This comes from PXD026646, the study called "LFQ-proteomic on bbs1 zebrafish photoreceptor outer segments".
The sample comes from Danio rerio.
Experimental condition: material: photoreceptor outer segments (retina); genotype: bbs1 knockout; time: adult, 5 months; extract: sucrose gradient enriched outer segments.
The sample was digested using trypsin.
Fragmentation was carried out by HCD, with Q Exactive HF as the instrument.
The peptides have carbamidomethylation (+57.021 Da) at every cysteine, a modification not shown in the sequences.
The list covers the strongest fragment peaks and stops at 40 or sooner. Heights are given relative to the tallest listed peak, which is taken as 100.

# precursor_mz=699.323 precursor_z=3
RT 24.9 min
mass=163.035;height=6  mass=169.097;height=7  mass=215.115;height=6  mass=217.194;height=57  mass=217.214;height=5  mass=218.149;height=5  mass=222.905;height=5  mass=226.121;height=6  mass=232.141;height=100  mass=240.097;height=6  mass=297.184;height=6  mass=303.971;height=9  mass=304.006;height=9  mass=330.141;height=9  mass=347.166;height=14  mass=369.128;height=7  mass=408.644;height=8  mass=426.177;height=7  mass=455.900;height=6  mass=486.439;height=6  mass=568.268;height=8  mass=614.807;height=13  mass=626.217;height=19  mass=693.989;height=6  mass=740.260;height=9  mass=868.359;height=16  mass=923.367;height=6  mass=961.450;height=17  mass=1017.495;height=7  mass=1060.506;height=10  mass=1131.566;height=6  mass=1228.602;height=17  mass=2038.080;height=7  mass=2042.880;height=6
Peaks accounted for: 218.15 y2 | 961.45 y9 | 1060.51 y10 | 1131.57 y11 | 1228.60 y12 | 614.81 y12++ | 626.22 b6 | 740.26 b7 | 868.36 b8 | 568.27 b11++
Proposed sequence: HGDSNDNKPAVGAEEEEVAK
ID confidence: 90%
Calculated monoisotopic mass: 2094.9454 Da; Matched intensity: 28%; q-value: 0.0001; Protein match: Solute carrier family 8 member 4a isoform X1 (slc8a4a, A0A8M3B4U8); Organism: Danio rerio; Observed mass: 2094.947 Da; Residues the ladder does not order: H1-D6, G12-V18, A19-K20